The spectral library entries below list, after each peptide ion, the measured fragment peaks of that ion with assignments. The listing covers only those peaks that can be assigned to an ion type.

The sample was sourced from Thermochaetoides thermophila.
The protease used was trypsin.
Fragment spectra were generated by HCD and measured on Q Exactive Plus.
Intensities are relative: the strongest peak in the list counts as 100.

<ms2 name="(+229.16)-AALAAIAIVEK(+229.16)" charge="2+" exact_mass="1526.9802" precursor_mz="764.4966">
<peak_mz>230.170 273.211 301.206 327.203 344.248 372.243 376.275 457.332 485.327 505.317 528.367 556.364 599.408 604.386 627.401 712.491 717.470 740.486 755.493 788.507 811.523 901.591 924.607 972.627 1023.675 1043.665 1152.717 1156.747 1227.785</peak_mz>
<height>70 17 39 5 13 57 60 12 62 44 5 62 7 47 100 6 35 67 8 78 68 34 35 42 15 39 10 20 19</height>
<ann>"whole tag" "a1" "b1" "ALAA internal" "a2" "b2" "y1" "a3" "b3" "y2" "a4" "b4" "a5" "y3" "b5" "a6" "y4" "b6" "prec-H2O^2" "y5" "b7" "y6" "b8" "y7" "b9" "y8" "b10" "y9" "y10"</ann>
</ms2>
Estimated confidence: 99%

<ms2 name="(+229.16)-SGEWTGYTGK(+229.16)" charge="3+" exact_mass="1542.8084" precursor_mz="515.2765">
<peak_mz>136.075 159.076 159.091 193.097 221.092 230.170 237.123 265.118 267.675 317.201 322.139 340.201 368.712 374.223 376.275 433.296 475.271 503.266 534.344 679.397 689.345 697.408 736.419 754.429 762.397 772.382 790.393 819.417 829.404 847.414 982.482 1010.476</peak_mz>
<height>74 3 14 9 3 26 3 5 6 2 4 5 7 4 28 100 8 57 89 6 31 13 11 21 5 3 20 4 6 58 6 5</height>
<ann>"imm. Y" "TG internal" "imm. W" "GY-CO internal" "GY internal" "whole tag" "YT-CO internal" "YT internal" "y3^2" "b1" "TGY internal" "y4-H2O^2" "y5-H2O^2" "b2" "y1" "y2" "a3" "b3" "y3" "y4-H2O" "b4" "y4" "y5-H2O" "y5" "a5" "b5-H2O" "b5" "a6" "b6-H2O" "b6" "a7" "b7"</ann>
</ms2>
Estimated confidence: 99%

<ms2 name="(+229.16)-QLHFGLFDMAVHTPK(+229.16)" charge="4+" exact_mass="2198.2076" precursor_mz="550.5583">
<peak_mz>110.071 120.080 230.169 237.134 237.167 239.113 304.688 318.110 347.215 356.220 358.228 376.274 378.223 396.748 406.733 433.206 443.317 463.275 471.311 473.327 497.787 506.793 536.809 542.618 546.055 546.306 555.300 556.364 574.375 576.303 580.376 594.323 608.370 628.835 637.841 659.843 685.375 693.423 695.362 711.434 713.888 722.893 723.395 744.896 755.438 787.423 796.427 810.502 812.454 881.539 925.542</peak_mz>
<height>62 16 6 2 3 8 26 2 16 3 13 17 8 3 26 3 5 13 36 100 2 3 6 3 8 8 3 4 27 2 6 65 26 5 4 24 2 10 39 14 8 6 6 7 2 4 3 3 2 2 2</height>
<ann>"imm. H" "imm. F" "whole tag" "VH internal" "y2^2" "HT internal" "b3^2" "DMA internal" "y4-H2O^2" "y4^2" "b1" "y1" "b4^2" "y5-H2O^2" "b5^2" "GLFD internal" "a2" "b6^2" "b2" "y2" "y7-H2O^2" "y7^2" "b7^2" "b12^3" "prec-H2O^4" "prec-NH3^4" "y8-H2O^2" "y3-H2O" "y3" "b13^3" "a3" "b8^2" "b3" "y9-H2O^2" "y9^2" "b9^2" "y10-H2O^2" "y4-H2O" "b10^2" "y4" "y11-H2O^2" "y11^2" "y11^2+i" "b11^2" "b4" "y12-H2O^2" "y12^2" "y5" "b5" "y6" "b6"</ann>
</ms2>
Estimated confidence: 99%

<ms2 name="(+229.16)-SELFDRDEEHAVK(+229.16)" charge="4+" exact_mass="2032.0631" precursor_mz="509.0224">
<peak_mz>110.071 120.081 143.118 171.113 209.103 230.170 342.223 376.275 404.888 446.244 475.344 489.266 496.570 504.520 504.771 520.248 530.220 546.381 546.780 559.327 611.301 655.830 666.820 675.822 744.352 779.871 821.424</peak_mz>
<height>56 4 4 3 2 10 5 53 1 8 53 2 27 2 2 6 2 39 8 6 20 2 2 100 15 4 4</height>
<ann>"imm. H" "imm. F" "AV-CO internal" "AV internal" "HA internal" "whole tag" "y4^2" "y1" "y8^3" "b2" "y2" "b6^2" "b10^3" "prec-H2O^4" "prec-NH3^4" "b11^3" "RDEE internal" "y3" "b7^2" "b3" "b8^2" "y9-NH3^2" "b9-H2O^2" "b9^2" "b10^2" "b11^2" "b5"</ann>
</ms2>
Estimated confidence: 99%